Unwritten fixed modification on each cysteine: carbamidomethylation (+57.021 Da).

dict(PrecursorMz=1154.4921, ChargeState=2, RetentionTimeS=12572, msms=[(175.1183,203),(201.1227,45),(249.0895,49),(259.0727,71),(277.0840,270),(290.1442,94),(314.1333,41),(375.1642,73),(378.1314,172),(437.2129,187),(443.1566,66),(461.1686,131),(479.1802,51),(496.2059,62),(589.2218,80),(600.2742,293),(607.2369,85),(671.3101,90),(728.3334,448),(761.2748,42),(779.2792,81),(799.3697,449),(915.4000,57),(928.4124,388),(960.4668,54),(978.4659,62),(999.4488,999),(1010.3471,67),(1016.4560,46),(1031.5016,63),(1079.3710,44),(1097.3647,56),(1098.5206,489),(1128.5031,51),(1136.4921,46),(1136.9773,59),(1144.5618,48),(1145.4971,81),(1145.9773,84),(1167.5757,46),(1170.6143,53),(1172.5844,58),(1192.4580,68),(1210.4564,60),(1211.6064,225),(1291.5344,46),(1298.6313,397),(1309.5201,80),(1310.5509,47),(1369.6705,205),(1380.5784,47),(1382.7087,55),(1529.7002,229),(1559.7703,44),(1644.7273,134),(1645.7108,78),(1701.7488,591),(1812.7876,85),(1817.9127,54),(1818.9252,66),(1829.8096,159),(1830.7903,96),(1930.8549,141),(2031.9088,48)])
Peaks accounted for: 175.1183 (y1), 290.1442 (y2), 437.2129 (y3), 600.2742 (y4), 671.3101 (y5), 728.3334 (y6), 799.3697 (y7), 928.4124 (y8), 999.4488 (y9), 1098.5206 (y10), 1211.6064 (y11), 1210.4564 (b11), 1380.5784 (b13), 1079.3710 (b10-H2O), 1192.4580 (b11-H2O), 1291.5344 (b12-H2O), 1145.4971 (prec-H2O++), 1145.9773 (prec-NH3++)
Best candidate: M(+31.99)ETTQGDCAALVAEAGAYFDR (0.80)

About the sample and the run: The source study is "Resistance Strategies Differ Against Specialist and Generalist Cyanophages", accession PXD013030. Protein digestion was performed with trypsin. Fragmentation by HCD; spectra measured on Q Exactive.